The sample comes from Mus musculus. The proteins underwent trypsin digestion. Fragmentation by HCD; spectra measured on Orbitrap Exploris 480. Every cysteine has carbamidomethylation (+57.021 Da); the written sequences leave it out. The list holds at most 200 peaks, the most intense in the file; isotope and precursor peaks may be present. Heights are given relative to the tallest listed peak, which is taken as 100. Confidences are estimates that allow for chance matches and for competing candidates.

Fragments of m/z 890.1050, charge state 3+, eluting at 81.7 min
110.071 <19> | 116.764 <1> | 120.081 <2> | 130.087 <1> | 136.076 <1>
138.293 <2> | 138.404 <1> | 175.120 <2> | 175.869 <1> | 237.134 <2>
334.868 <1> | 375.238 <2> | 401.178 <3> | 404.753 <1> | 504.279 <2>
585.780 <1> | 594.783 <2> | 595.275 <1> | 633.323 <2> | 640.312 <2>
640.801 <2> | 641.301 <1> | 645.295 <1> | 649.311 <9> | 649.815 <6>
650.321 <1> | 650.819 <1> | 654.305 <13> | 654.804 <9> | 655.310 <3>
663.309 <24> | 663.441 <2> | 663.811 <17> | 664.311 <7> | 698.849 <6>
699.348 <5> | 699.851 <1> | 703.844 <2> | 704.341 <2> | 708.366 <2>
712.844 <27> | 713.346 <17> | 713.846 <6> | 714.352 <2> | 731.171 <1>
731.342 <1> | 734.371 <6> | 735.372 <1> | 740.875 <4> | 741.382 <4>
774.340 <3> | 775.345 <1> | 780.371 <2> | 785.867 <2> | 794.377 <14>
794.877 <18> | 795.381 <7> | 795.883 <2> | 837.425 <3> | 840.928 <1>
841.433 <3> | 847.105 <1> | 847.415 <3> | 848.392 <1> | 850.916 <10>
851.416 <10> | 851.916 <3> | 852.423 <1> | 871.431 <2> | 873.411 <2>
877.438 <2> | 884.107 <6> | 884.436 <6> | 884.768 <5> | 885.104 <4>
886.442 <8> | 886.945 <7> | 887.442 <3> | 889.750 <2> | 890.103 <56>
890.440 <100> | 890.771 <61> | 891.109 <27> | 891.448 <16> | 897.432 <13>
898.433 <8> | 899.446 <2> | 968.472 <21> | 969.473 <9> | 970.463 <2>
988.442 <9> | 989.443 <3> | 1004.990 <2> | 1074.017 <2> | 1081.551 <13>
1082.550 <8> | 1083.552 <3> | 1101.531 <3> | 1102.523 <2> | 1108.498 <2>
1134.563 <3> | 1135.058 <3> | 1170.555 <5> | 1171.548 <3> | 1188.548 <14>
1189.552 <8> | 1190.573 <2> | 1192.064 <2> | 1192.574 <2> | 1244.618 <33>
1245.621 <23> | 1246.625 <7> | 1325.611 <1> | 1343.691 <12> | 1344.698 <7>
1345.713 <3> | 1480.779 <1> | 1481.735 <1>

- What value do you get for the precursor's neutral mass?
  2667.293 Da, where the mass equals 3 times (m/z − 1.00728).

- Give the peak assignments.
    175.12 y1
  375.24 y3
  504.28 y4
  633.32 y5
  734.37 y6
  897.43 y7
  968.47 y8
  1081.55 y9
  1244.62 y10
  1343.69 y11
  740.88 y12^2
  840.93 y14^2
  1134.56 y19^2
  1192.06 y20^2
  401.18 b3
  645.30 b5
  774.34 b6
  873.41 b7
  988.44 b8
  1101.53 b9
  1188.55 b10
  594.78 b10^2
  1325.61 b11
  663.31 b11^2
  712.84 b12^2
  794.38 b13^2
  850.92 b14^2
  886.44 b15^2
  1170.56 b10-H2O
  585.78 b10-H2O^2
  654.31 b11-H2O^2
  703.84 b12-H2O^2
  785.87 b13-NH3^2
  877.44 b15-H2O^2
  1074.02 b18-H2O^2
  884.11 precursor-H2O^3
  890.10 precursor^3
  237.13 internal HV
  110.07 immonium H
  120.08 immonium F
  136.08 immonium Y
  654.80 b11-H2O^2 iso1
  655.31 b11-H2O^2 iso2
  663.81 b11^2 iso1
  664.31 b11^2 iso2
  704.34 b12-H2O^2 iso1
  713.35 b12^2 iso1
  713.85 b12^2 iso2
  714.35 b12^2 iso3
  735.37 y6 iso1
  741.38 y12^2 iso1
  775.35 b6 iso1
  794.88 b13^2 iso1
  795.38 b13^2 iso2
  795.88 b13^2 iso3
  841.43 y14^2 iso1
  851.42 b14^2 iso1
  851.92 b14^2 iso2
  852.42 b14^2 iso3
  884.44 precursor-H2O^3 iso1
  884.77 precursor-H2O^3 iso2
  885.10 precursor-H2O^3 iso3
  886.95 b15^2 iso1
  887.44 b15^2 iso2
  890.44 precursor^3 iso1
  890.77 precursor^3 iso2
  891.11 precursor^3 iso3
  898.43 y7 iso1
  969.47 y8 iso1
  989.44 b8 iso1
  1082.55 y9 iso1
  1083.55 y9 iso2
  1135.06 y19^2 iso1
  1189.55 b10 iso1
  1192.57 y20^2 iso1
  1245.62 y10 iso1
  1246.63 y10 iso2
  1344.70 y11 iso1
  1345.71 y11 iso2

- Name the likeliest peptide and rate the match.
  ERDPFEVDLSHVYLAYTEESLR (confidence 99%)